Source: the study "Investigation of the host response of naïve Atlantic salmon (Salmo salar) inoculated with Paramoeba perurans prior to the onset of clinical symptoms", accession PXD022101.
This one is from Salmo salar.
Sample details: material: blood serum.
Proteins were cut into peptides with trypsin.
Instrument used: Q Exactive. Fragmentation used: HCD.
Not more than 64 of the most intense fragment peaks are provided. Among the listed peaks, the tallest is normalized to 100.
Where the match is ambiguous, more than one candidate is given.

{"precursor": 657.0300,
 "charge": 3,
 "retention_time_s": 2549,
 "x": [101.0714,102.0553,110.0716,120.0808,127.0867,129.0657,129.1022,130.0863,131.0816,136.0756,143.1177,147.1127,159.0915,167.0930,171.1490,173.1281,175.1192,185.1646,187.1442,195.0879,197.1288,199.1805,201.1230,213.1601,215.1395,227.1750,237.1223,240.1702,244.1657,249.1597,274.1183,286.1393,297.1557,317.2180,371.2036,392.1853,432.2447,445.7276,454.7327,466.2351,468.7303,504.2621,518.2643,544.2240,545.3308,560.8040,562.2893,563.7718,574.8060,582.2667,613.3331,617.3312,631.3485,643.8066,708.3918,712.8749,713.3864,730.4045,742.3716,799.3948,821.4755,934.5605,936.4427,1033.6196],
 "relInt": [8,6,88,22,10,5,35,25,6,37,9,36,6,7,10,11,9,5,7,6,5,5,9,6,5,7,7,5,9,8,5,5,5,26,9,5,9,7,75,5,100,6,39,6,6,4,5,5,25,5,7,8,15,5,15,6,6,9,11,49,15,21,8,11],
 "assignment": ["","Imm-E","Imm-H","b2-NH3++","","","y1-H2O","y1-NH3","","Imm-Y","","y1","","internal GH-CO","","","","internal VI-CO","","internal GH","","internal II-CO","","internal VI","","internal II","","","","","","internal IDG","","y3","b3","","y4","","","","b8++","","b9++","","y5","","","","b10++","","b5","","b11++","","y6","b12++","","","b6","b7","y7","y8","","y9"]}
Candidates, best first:
1. RVDLEEGHVIIYIDGLK (possible)
2. RVDLEEGHVIIYLDGLK (possible)
These differ only by I and L, which have the same mass.
Neutral mass: 1968.068 Da